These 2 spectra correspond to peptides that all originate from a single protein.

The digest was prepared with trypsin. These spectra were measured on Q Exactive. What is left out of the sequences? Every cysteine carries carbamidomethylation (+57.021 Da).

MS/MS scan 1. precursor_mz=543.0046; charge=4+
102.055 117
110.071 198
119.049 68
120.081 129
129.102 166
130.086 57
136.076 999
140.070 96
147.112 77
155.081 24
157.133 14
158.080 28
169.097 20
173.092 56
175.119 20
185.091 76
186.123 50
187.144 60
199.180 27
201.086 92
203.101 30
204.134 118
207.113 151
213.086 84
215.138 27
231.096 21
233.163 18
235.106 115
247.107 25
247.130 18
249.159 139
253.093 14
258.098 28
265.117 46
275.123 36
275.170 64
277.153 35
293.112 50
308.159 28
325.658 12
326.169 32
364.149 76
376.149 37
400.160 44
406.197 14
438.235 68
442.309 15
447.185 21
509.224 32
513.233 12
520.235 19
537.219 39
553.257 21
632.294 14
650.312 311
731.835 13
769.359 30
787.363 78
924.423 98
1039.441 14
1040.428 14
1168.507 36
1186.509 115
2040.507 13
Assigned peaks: y(1) = 147.112, y(2) = 204.134, y(3) = 275.170, y(4) = 438.235, y(5) = 553.257, y(6) = 650.312, y(6)++ = 325.658, y(7) = 787.363, y(8) = 924.423, y(9) = 1039.441, y(9)++ = 520.235, y(10) = 1186.509, y(12)++ = 731.835, b(2) = 231.096, y(1)-H2O = 129.102, y(1)-NH3 = 130.086, y(2)-H2O = 186.123, y(6)-H2O = 632.294, y(7)-H2O = 769.359, y(10)-H2O = 1168.507, b(2)-H2O = 213.086, b(3)-H2O = 326.169, a(1) = 102.055, a(2) = 203.101, int. AE-CO = 173.092, int. TI-CO = 187.144, int. AE = 201.086, int. YA-CO = 207.113, int. TI = 215.138, int. YA = 235.106, int. HH-CO = 247.130, int. IY-CO = 249.159, int. N[+0.9840]H = 253.093, int. EY-CO = 265.117, int. HH = 275.123, int. IY = 277.153, int. EY = 293.112, int. YAE = 364.149, int. PDY = 376.149, int. FN[+0.9840]H = 400.160, int. EYI = 406.197, int. PDYA = 447.185, int. FN[+0.9840]HH = 537.219, immonium H = 110.071, immonium F = 120.081, immonium Y = 136.076
Hits:
1. ETIYAEYIFN[+0.9840]HHPDYAGK	99%

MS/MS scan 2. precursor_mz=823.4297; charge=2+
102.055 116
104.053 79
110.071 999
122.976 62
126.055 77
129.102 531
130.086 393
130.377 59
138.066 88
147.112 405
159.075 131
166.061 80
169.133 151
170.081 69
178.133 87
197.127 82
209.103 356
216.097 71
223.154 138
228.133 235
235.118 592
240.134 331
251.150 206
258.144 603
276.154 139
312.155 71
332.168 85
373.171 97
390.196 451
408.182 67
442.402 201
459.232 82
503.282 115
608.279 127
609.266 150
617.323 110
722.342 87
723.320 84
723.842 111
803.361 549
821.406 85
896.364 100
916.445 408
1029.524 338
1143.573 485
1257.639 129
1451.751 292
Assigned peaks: y(1) = 147.112, y(2) = 276.154, y(3) = 390.196, y(4) = 503.282, y(5) = 617.323, y(13) = 1451.751, b(3) = 332.168, b(8) = 803.361, b(9) = 916.445, b(10) = 1029.524, b(11) = 1143.573, y(1)-H2O = 129.102, y(1)-NH3 = 130.086, y(2)-H2O = 258.144, y(3)-NH3 = 373.171, int. HI-CO = 223.154, int. LN = 228.133, int. PH = 235.118, int. HI = 251.150, immonium E = 102.055, immonium H = 110.071
Hits:
1. PPHIEGGDILNINEK	99%

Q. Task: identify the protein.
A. Arginine deiminase (arcA, A0AA87TEY8, Treponema medium).

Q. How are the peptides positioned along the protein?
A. ETIYAEYIFNHHPDYAGK (184-201), PPHIEGGDILNINEK (211-225).

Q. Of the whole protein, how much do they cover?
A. Covered residues: 33/408 (8%).